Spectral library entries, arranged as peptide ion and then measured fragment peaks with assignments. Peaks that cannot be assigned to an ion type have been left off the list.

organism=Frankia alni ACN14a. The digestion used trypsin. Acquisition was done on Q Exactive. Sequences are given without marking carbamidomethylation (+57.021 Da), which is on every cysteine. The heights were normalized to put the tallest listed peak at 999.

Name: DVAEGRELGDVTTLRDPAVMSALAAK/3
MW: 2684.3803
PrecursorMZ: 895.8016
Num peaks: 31
185.129 65 internal AL
187.107 110 a2
200.139 96 y2-H2O
215.102 74 b2
218.150 603 y2
289.187 413 y3
402.270 135 y4
560.337 68 y6
628.305 67 b6
691.383 78 y7
806.919 140 b15++
822.463 471 y16++
857.465 262 y25+++
864.432 806 b16++
890.136 231 precursor-NH3+++
927.458 61 b9
948.477 515 b18++
958.538 277 y10
998.011 763 b19++
1042.481 680 b10
1063.535 275 b20++
1073.573 56 y11
1098.045 234 b21-H2O++
1107.058 201 b21++
1133.572 71 b22-H2O++
1134.058 124 b22-NH3++
1142.571 999 b22++
1199.117 480 b23++
1212.635 80 y12-NH3
1234.632 584 b24++
1270.151 410 b25++
Conf.: confident, 99%

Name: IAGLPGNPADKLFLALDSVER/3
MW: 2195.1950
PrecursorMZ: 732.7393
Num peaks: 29
155.082 107 internal PG
157.134 281 a2
169.097 355 internal PA
171.113 70 internal GL
175.119 325 y1
185.129 489 b2
201.124 93 internal LD-CO
229.117 84 internal LD
242.150 999 b3
269.125 275 internal PGN
284.125 77 internal PAD
327.240 361 a4
355.236 89 b4
490.263 279 y4
552.241 187 internal PGNPAD
605.287 190 y5
718.374 202 y6
787.436 227 y14++
789.412 361 y7
844.457 71 y15++
902.497 279 y8
912.980 83 y17-NH3++
921.494 879 y17++
1006.540 84 y19++
1049.565 396 y9
1162.650 229 y10
1290.742 170 y11
1405.768 97 y12
1573.862 112 y14
Conf.: confident, 99%

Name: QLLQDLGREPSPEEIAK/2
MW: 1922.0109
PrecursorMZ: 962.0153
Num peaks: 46
147.113 115 y1
200.140 61 y2-H2O
214.155 142 a2
218.150 222 y2
224.139 26 b2-H2O
225.123 24 b2-NH3
227.103 44 internal EP
242.149 228 b2
331.234 118 y3
338.208 24 b3-NH3
355.233 132 b3
356.145 137 internal PEE
357.177 66 internal LQD
460.274 87 y4
580.311 60 b5-H2O
581.294 91 b5-NH3
663.363 87 y12++
686.372 115 y6
723.382 45 b13-H2O++
787.898 130 b14-H2O++
796.903 116 b14++
841.443 89 y15++
844.440 64 b15-H2O++
853.439 26 b15++
870.452 134 y8
879.959 25 b16-H2O++
888.958 23 b16++
924.535 49 b8
953.012 398 precursor-H2O++
953.502 999 precursor-NH3++
1036.553 89 b9-NH3
1053.570 131 b9
1155.602 103 y10
1212.620 117 y11
1219.642 25 b11-H2O
1220.628 116 b11-NH3
1237.653 140 b11
1325.713 139 y12
1440.739 98 y13
1463.739 62 b13
1464.744 65 b13 iso1
1568.788 79 y14
1575.745 105 b14-NH3
1592.791 149 b14
1681.866 58 y15
1705.874 93 b15
Conf.: confident, 99%

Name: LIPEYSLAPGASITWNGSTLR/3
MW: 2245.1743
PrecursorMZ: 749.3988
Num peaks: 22
159.092 291 imm(W)
175.119 335 y1
199.181 390 a2
226.119 163 internal APG
227.175 134 b2
288.203 146 y2
313.150 120 internal PGAS
390.165 212 internal PEY
477.198 104 internal PEYS
533.305 352 y5
590.281 121 internal PEYSL
647.348 594 y6
661.320 470 internal PEYSLA
680.356 158 y13++
816.400 105 y7-NH3
833.427 680 y7
887.493 112 b8
917.449 102 y8-NH3
934.476 999 y8
1047.561 160 y9
1134.589 175 y10
1359.703 275 y13
Conf.: confident, 99%

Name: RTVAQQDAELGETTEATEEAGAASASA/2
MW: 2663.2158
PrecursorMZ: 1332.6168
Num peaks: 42
200.103 119 internal AQ
230.113 96 y3-H2O
231.098 104 internal ET
317.145 136 y4-H2O
335.155 91 y4
357.225 162 b3
388.181 93 y5-H2O
406.191 100 y5
428.263 180 b4
431.175 114 internal EATE
516.239 100 y7-H2O
534.255 126 y7
556.320 187 b5
605.287 110 y8
684.382 174 b6
741.869 124 b14-H2O++
799.406 568 b7
806.388 138 b15-H2O++
850.906 107 b16++
870.444 344 b8
892.922 125 b17-NH3++
957.447 107 b18-NH3++
999.486 848 b9
1021.464 101 b19-H2O++
1030.476 115 b19++
1056.980 97 b20-H2O++
1084.576 174 a10
1085.989 95 b21-NH3++
1094.498 95 b21++
1095.006 154 b21++ iso1
1112.570 999 b10
1169.594 275 b11
1270.637 101 a12
1298.632 769 b12
1399.684 377 b13
1500.732 238 b14
1629.770 719 b15
1672.806 88 a16
1700.803 562 b16
1930.898 325 b18
2059.944 350 b19
2130.981 231 b20
Conf.: confident, 99%